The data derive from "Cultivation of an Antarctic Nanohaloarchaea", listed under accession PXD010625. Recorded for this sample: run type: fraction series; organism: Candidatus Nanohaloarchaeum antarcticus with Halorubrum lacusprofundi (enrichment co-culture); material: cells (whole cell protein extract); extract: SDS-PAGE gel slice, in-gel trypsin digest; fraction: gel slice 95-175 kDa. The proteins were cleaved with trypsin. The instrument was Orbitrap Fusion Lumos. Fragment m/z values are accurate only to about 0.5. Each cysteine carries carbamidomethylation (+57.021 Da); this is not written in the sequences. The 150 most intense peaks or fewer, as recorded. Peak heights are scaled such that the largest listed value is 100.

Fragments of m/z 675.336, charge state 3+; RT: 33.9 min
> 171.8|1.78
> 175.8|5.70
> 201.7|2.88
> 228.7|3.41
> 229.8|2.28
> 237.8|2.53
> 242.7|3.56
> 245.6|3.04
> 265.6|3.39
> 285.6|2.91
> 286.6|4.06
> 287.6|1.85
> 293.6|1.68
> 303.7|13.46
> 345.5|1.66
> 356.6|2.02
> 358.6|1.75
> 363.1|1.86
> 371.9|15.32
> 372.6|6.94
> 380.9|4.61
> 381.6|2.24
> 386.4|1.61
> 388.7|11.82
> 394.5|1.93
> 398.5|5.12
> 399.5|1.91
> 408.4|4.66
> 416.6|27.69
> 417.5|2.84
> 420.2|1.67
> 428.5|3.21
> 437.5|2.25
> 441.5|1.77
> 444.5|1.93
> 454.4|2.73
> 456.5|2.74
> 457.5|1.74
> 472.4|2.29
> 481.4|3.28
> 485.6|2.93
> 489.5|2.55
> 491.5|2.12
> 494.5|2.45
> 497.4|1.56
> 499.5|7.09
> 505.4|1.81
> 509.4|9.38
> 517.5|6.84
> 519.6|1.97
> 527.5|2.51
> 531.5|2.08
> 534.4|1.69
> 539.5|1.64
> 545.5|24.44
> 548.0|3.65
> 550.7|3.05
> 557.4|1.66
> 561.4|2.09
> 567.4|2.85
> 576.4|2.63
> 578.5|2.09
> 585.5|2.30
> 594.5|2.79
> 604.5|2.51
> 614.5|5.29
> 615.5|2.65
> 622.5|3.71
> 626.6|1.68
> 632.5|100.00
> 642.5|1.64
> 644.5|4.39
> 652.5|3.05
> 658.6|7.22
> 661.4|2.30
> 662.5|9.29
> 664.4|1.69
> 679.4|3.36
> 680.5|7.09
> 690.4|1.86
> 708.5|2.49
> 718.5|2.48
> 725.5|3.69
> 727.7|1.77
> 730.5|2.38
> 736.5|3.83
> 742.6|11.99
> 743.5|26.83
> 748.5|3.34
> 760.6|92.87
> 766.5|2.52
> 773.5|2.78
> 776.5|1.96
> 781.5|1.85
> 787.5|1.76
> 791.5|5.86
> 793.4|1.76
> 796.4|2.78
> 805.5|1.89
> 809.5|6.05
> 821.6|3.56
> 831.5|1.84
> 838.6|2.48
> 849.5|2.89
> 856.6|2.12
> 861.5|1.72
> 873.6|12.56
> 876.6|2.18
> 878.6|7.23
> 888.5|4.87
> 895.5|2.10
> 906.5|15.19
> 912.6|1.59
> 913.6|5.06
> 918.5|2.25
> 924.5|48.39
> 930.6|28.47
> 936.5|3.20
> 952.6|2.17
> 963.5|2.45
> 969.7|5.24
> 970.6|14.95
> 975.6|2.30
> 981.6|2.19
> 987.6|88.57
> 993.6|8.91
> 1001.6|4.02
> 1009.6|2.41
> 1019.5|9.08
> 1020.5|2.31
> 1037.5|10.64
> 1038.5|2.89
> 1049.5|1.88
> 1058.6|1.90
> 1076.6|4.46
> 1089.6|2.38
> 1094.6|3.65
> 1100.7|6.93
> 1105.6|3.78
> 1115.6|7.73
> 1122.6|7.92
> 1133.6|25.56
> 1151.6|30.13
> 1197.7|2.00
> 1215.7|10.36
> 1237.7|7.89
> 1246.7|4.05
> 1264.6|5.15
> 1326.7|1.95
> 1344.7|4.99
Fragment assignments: y4 545.5; y5 +S 632.5; y6 +Q 760.6; y7 +L 873.6; y8 +G 930.6; y9 +G 987.6; y10 +I 1100.7; y11 +D 1215.7; y12 +E 1344.7; b6 517.5; b7 +Y 680.5; b8 +E 809.5; b9 +D 924.5; b10 +I 1037.5; b11 +G 1094.6; b12 +G 1151.6; b13 +L 1264.6; y6-H2O 742.6; y6-NH3 743.5; y9-NH3 970.6; b7-H2O 662.5; b9-H2O 906.5; b10-H2O 1019.5; b12-H2O 1133.6; y3 or b5 416.6; b10-H2O M+1 1020.5; b10 M+1 1038.5
Candidate: TGSGITYEDIGGLQSEIQR - high
Mods: none
Matched intensity: 61%
Precursor neutral mass: 2022.986 Da